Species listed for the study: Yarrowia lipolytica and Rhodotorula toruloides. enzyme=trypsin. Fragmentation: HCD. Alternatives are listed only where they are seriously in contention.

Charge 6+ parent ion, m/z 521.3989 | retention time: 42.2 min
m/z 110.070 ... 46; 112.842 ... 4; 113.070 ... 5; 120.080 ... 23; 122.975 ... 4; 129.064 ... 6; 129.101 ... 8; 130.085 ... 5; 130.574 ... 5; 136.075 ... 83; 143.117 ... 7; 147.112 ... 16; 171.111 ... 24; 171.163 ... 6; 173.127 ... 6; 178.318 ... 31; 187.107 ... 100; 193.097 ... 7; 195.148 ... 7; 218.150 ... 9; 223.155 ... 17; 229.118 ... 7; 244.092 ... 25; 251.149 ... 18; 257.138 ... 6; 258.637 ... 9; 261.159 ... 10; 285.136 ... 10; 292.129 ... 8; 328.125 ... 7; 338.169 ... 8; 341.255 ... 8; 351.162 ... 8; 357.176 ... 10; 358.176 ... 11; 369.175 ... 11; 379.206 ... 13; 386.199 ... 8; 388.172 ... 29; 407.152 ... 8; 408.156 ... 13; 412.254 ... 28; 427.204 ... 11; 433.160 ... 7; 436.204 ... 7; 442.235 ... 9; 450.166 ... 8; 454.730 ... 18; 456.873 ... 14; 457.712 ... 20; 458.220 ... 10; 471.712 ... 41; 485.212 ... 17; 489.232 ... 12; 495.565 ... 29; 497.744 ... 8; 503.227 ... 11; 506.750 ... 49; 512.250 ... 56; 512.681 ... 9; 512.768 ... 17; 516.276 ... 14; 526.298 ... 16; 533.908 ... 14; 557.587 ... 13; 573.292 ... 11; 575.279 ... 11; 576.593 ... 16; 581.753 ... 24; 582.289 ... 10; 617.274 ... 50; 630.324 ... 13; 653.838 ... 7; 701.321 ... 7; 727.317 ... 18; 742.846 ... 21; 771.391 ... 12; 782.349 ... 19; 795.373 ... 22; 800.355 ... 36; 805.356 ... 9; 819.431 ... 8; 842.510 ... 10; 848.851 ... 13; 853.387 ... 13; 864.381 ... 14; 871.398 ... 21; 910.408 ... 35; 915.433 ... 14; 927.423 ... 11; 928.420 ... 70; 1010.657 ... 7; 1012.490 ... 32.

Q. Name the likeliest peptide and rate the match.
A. HISESGHGHYGAYGADGMFHPGSPTGHFGR
Chance of being right: 99%

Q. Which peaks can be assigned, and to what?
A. y3 at 379.206 | y4++ at 258.637 | y5 at 573.292 | y7 at 771.391 | y7++ at 386.199 | y9 at 915.433 | y9++ at 458.220 | y10 at 1012.490 | y10++ at 506.750 | y10+++ at 338.169 | y11++ at 575.279 | y14++ at 742.846 | y14+++ at 495.565 | y15++ at 800.355 | y15+++ at 533.908 | y16+++ at 557.587 | y17++ at 864.381 | y17+++ at 576.593 | b2 at 251.149 | b8 at 805.356 | b9++ at 471.712 | b11++ at 581.753 | b11+++ at 388.172 | b12++ at 617.274 | b14++ at 727.317 | b14+++ at 485.212 | b17++ at 848.851 | y10-H2O++ at 497.744 | a2 at 223.155 | int GA at 129.064 | int GAD at 244.092 | int FH-CO at 257.138 | int FH at 285.136 | int YGA at 292.129 | int YGAD at 407.152 | H immonium at 110.070 | F immonium at 120.080 | Y immonium at 136.075

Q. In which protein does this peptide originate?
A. BY PROTMAP: gi|647396724|emb|CDR39189.1| RHTO0S04e02630g1_1 [Rhodosporidium toruloides] (FGENESH: predicted gene_9.251, A0A0K3CH50, Rhodotorula toruloides), residues 133 to 162.

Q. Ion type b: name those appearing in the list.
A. b2, b8, b9, b11, b12, b14 and b17.

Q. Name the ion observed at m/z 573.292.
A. The identity of the m/z 573.292 peak is y5: the last 5 residues (GHFGR), charge 1+.

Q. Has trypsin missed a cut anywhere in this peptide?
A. None present.